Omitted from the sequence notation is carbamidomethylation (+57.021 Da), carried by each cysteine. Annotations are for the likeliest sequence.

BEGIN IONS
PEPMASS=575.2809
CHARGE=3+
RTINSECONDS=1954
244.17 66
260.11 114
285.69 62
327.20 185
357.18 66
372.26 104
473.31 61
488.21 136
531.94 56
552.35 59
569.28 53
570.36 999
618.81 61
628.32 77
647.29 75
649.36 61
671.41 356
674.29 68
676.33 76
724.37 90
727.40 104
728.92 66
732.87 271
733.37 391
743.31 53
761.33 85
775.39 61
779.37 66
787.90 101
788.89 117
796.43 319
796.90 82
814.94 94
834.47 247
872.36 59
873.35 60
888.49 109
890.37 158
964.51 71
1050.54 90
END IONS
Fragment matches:
mz,ion
244.17,y2
372.26,y3
473.31,y4
570.36,y5
285.69,y5^2
671.41,y6
834.47,y7
1050.54,y9
618.81,y10^2
676.33,y11^2
732.87,y12^2
796.90,y13^2
260.11,b2
488.21,b4
674.29,b5
761.33,b6
890.37,b7
552.35,y5-H2O
327.20,y6-H2O^2
724.37,y12-NH3^2
787.90,y13-H2O^2
743.31,b6-H2O
872.36,b7-H2O
873.35,b7-NH3
569.28,p-H2O^3
357.18,int. QLD
733.37,y12^2 13C
Plausible peptides:
- MQLDWSEYTPTKPK [99%]
Mods: none
Calculated mass: 1722.8287 Da
Bond coverage: 12 of 13
Observed mass: 1722.821 Da
Stretches of unproven order: P13-K14

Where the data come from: Sampled organism(s): Flavobacterium sp. F52. Conditions of this sample: material: whole cells; medium: minimal A medium with glucose. The sample was digested using trypsin. MS instrument: Orbitrap Fusion.